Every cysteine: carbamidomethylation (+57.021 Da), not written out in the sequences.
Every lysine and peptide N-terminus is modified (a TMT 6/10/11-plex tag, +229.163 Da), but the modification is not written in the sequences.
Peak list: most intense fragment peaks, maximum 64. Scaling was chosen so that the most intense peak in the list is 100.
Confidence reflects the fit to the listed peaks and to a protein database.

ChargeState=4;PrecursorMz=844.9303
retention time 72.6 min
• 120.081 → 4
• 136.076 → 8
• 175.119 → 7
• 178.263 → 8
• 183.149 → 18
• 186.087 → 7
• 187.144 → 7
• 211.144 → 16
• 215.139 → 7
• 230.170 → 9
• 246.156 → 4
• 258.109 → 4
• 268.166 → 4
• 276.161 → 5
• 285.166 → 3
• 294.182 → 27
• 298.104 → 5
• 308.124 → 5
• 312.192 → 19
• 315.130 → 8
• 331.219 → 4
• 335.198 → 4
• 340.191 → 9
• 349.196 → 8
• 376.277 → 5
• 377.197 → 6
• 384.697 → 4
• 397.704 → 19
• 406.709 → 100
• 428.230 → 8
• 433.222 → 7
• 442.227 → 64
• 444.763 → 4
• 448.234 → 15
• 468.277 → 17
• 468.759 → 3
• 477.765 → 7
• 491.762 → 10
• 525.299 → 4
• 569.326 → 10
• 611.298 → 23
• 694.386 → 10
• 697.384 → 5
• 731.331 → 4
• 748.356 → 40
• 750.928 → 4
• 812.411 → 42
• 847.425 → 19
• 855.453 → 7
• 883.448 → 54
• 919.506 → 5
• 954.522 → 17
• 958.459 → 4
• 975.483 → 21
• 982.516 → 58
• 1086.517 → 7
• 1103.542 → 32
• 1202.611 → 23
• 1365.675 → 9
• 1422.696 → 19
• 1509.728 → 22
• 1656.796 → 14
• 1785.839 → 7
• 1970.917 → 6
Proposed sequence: THTQDAVPLTLGQEFSGYVQQVHYAMAR (prob. 0.99)
Cleavages seen: 23 of 27; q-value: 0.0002; Observed mass: 3375.692 Da
Labelled peaks:
- 120.08: immonium F
- 136.08: immonium Y
- 175.12: y1
- 183.15: internal-PL-CO
- 186.09: internal-GQ
- 187.14: internal-LT-CO
- 211.14: internal-PL
- 215.14: internal-LT
- 230.17: tag ion
- 246.16: y2
- 258.11: internal-QE
- 268.17: internal-AVP
- 276.16: b3-H2O++
- 285.17: b3++
- 294.18: internal-PLT-H2O
- 308.12: internal-SGY
- 312.19: internal-PLT
- 315.13: internal-QDA
- 331.22: b1
- 340.19: b4-H2O++
- 349.20: b4++
- 377.20: y3
- 397.70: b5-H2O++
- 406.71: b5++
- 433.22: b6-H2O++
- 442.23: b6++
- 448.23: y4
- 468.28: b2
- 491.76: b7++
- 569.33: b3
- 611.30: y5
- 697.38: b4
- 731.33: y6-NH3
- 748.36: y6
- 812.41: b5
- 847.43: y7
- 855.45: a6
- 883.45: b6
- 954.52: a7
- 958.46: y8-NH3
- 975.48: y8
- 982.52: b7
- 1086.52: y9-NH3
- 1103.54: y9
- 1202.61: y10
- 1365.68: y11
- 1422.70: y12
- 1509.73: y13
- 1656.80: y14
- 1785.84: y15
- 1970.92: y17

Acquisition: The sample was obtained from Cricetulus griseus. The study compares the proteomes of antibody-producing Chinese hamster lung (CHL-YN) cells, antibody-producing CHO-K1 cells and Chinese hamster lung tissue. The aim is to find which features of the fast-growing CHL-YN host come from the tissue and which are unique to the cell line. Biological triplicates of each group were TMT10plex-labelled, pooled and fractionated into 24 fractions, so each run holds all groups. Protease: trypsin. How were the spectra acquired? On Orbitrap Fusion Lumos, using HCD.